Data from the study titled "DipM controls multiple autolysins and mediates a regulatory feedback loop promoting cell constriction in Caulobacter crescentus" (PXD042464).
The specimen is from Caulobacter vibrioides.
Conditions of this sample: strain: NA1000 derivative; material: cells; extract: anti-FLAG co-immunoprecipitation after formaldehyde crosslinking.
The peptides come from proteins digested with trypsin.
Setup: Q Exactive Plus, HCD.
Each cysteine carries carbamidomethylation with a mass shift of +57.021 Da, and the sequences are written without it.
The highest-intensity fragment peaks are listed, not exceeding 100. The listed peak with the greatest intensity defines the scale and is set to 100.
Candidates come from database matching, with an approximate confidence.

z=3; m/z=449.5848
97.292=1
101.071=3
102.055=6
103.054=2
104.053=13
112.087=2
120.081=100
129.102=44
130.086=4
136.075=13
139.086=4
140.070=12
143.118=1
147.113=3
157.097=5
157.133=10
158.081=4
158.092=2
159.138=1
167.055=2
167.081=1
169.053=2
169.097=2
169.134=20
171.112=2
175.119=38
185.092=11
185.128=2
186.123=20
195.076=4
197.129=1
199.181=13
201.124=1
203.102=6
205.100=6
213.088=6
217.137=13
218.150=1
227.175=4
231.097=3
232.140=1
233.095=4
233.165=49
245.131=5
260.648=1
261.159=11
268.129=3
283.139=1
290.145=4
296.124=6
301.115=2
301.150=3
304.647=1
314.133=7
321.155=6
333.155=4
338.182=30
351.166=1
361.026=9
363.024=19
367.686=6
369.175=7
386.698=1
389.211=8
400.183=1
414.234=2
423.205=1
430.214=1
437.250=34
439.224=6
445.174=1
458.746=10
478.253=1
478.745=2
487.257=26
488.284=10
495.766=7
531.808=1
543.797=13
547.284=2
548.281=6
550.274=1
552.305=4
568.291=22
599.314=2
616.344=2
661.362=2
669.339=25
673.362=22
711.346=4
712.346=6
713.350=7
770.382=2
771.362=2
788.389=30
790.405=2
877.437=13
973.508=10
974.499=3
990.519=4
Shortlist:
* FLIGKDGQVVDR | almost certain, 99%
Calculated mass: 1345.7354 Da | Error: -2.1 ppm | Explained intensity: 41% | Bond coverage: 10 of 11 | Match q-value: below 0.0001 | Protein's organism: Caulobacter vibrioides | Neutral mass: 1345.733 Da
Assigned peaks:
- 101.071: immonium Q
- 112.087: immonium R-NH3
- 120.081: immonium F
- 158.092: y1-NH3
- 175.119: y1
- 233.165: a2
- 261.159: b2
- 290.145: y2
- 301.115: int(DGQ)
- 301.150: int(GKD)
- 389.211: y3
- 400.183: int(DGQV)
- 414.234: int(IGKD)
- 458.746: y8(2+)
- 478.253: y9-H2O(2+)
- 478.745: y9-NH3(2+)
- 487.257: y9(2+)
- 488.284: y4
- 543.797: y10(2+)
- 599.314: y5-NH3
- 616.344: y5
- 673.362: y6
- 770.382: y7-H2O
- 771.362: y7-NH3
- 788.389: y7
- 973.508: y9